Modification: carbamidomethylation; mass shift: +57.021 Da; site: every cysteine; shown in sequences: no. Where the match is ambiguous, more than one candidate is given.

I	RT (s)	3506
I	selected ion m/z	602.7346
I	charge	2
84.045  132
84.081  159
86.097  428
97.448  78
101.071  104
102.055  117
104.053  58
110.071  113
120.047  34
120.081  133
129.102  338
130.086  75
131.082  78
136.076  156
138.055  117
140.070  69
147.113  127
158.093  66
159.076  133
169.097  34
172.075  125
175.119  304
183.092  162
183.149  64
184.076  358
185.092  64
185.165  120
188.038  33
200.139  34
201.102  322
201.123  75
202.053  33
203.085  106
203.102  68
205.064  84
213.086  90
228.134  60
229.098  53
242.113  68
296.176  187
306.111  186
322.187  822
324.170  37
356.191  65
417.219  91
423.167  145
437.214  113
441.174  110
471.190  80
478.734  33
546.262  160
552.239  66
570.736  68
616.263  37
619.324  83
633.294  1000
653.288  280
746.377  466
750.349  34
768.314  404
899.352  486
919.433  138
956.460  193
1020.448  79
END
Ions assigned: 175.119 y1 | 322.187 y2 | 437.214 y3 | 552.239 y4 | 653.288 y5 | 768.314 y6 | 899.352 y7 | 159.076 b2 | 306.111 b3 | 158.093 y1-NH3 | 441.174 y7-H2O 2+ | 242.113 b3-CH4SO | 131.082 a2 | 570.736 precursor-CH4SO 2+ | 104.053 immonium M | 120.081 immonium F
First choice: TGM[Oxidation]MDTDDFR [very strong]
Modified residues: oxidation on M3
Chemical formula: C47H73N13O20S2
Calculated monoisotopic mass: 1203.4536 Da
Explained intensity: 33%
Bonds covered: 8 of 9
Organism: Mus musculus
Precursor neutral mass: 1203.455 Da
Stretches of unproven order: T1-G2

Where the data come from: The sample comes from Mus musculus. Experimental condition: material: whole brain lysate immunoprecipitate; treatment: anti-Gαo IP, GDP; dose: 100 µM nucleotide; extract: gel plug in-gel tryptic digest. Protease: trypsin. Which instrument and fragmentation? Q Exactive Plus and HCD.